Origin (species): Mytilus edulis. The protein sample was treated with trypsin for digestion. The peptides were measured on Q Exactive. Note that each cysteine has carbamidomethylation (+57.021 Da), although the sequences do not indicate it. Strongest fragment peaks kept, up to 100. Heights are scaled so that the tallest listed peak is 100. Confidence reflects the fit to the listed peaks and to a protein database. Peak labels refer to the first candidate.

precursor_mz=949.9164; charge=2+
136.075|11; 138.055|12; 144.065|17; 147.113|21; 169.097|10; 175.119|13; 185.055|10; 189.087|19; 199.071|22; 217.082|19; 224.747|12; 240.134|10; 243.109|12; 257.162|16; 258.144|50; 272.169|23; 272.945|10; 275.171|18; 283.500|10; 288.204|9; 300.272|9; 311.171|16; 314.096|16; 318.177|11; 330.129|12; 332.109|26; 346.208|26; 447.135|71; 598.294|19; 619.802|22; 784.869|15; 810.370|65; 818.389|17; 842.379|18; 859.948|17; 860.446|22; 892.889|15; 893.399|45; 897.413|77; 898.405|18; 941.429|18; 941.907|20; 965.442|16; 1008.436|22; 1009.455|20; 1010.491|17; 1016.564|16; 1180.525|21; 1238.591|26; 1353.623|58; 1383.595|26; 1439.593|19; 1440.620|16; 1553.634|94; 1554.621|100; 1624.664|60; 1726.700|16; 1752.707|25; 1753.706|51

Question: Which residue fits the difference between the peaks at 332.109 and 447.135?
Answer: It works out to 115.026, which fits aspartate (D) (residue mass 115.027).

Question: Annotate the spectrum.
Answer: 147.113 -> y1 +K; 275.171 -> y2 +Q; 346.208 -> y3 +A; 818.389 -> y7; 1238.591 -> y10 +YTR; 619.802 -> y10^2; 1353.623 -> y11 +D; 217.082 -> b2 +DT; 332.109 -> b3 +D; 447.135 -> b4 +D; 1180.525 -> b10; 1553.634 -> b13 +EED; 1624.664 -> b14 +A; 1752.707 -> b15 +Q; 257.162 -> y2-H2O; 258.144 -> y2-NH3; 199.071 -> b2-H2O; 314.096 -> b3-H2O; 189.087 -> a2; 330.129 -> DDV internal; 136.075 -> imm(Y); 1753.706 -> b15 isotope

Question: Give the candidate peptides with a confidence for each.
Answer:
* DTDDVDYTRVEEDAQK 0.99